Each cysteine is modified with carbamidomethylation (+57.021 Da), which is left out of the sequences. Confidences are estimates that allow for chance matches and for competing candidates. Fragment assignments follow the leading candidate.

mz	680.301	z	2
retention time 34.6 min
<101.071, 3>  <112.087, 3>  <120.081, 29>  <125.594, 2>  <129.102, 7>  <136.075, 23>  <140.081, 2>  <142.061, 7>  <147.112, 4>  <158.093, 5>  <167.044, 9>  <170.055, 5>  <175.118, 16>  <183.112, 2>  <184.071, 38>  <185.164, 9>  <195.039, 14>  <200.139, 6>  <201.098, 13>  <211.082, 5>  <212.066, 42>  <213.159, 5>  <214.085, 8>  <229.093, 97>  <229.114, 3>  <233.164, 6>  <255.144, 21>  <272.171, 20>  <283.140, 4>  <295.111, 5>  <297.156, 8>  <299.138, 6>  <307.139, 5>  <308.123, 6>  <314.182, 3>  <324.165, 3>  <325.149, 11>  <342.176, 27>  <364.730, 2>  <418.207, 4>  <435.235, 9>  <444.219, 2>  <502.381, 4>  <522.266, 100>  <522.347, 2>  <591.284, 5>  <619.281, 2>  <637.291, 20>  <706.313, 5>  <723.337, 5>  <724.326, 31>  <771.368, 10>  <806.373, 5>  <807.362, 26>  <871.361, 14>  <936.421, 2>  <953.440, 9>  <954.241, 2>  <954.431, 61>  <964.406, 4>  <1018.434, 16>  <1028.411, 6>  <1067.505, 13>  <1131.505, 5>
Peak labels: 112.087 [immonium R-NH3]; 120.081 [immonium F]; 136.075 [immonium Y]; 158.093 [y1-NH3]; 175.118 [y1]; 201.098 [a2]; 211.082 [b2-H2O]; 212.066 [b2-NH3]; 229.093 [b2]; 255.144 [y2-NH3]; 272.171 [y2]; 295.111 [FM[Oxidation] internal]; 314.182 [a3]; 324.165 [b3-H2O]; 325.149 [b3-NH3]; 342.176 [b3]; 418.207 [y3-NH3]; 435.235 [y3]; 522.266 [y4]; 619.281 [y5-H2O]; 637.291 [y5]; 706.313 [y6-H2O]; 724.326 [y6]; 807.362 [y7-CH4SO]; 871.361 [y7]; 954.431 [y8-CH4SO]; 1018.434 [y8]; 1131.505 [y9]
Putative peptide: NNIFM[Oxidation]SN[Deamidated]SYPR (99%)
Calculated monoisotopic mass: 1358.5925 Da
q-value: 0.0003
Source protein: Myeloperoxidase (MPO, P05164)
Location: 715-725
Precursor neutral mass: 1358.587 Da
Order not fixed by the main ion series: none

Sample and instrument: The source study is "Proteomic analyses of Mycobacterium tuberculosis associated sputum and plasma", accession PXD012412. The study covers Mycobacterium tuberculosis and Homo sapiens. Recorded for this sample: extract: FASP tryptic digest. Digest: trypsin. Spectra were recorded on Q Exactive using HCD fragmentation.